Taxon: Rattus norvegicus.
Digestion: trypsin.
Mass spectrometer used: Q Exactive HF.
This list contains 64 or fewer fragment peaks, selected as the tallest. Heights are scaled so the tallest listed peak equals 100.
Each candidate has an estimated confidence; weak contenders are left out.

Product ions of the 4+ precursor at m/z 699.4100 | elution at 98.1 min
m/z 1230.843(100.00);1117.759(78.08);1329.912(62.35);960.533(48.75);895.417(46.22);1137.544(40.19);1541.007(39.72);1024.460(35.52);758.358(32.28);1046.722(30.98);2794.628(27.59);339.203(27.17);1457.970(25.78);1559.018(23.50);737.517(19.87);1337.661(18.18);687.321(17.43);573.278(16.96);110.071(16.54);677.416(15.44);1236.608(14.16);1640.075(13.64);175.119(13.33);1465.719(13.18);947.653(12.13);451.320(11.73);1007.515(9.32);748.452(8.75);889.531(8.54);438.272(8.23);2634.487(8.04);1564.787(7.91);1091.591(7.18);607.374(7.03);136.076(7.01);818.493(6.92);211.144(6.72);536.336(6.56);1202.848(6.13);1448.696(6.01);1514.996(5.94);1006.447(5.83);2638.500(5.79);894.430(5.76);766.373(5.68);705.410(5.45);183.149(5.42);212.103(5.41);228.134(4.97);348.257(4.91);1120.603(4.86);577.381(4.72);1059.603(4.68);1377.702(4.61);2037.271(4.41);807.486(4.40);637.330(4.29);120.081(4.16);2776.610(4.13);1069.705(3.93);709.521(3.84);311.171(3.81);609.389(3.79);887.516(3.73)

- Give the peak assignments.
  110.071 [imm H], 175.119 [y1], 183.149 [internal PL-CO], 211.144 [internal PL], 212.103 [internal NP], 228.134 [internal VQ], 573.278 [y4], 687.321 [y5], 709.521 [a1], 737.517 [b1], 758.358 [y6], 895.417 [y7], 947.653 [b3], 1006.447 [y8-H2O], 1024.460 [y8], 1046.722 [b4], 1117.759 [b5], 1137.544 [y9], 1202.848 [a6], 1230.843 [b6], 1236.608 [y10], 1329.912 [b7], 1337.661 [y11], 1448.696 [y12-NH3], 1457.970 [b8], 1465.719 [y12], 1541.007 [b9-H2O], 1559.018 [b9], 1564.787 [y13], 1640.075 [b10-H2O], 2037.271 [b13], 2794.628 [precursor]

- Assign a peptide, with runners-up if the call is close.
  (+304.21)-K(+304.21)PLVALVQTVIEHANPWDR
Confidence: 0.99
Another precursor seems to contribute: (+304.21)-GLETIASDVVSLASK(+304.21)/3 at m/z 700.08, with 451.320 [y1], 609.389 [y3], 705.410 [b4], 818.493 [b5], 889.531 [b6], 1091.591 [b8]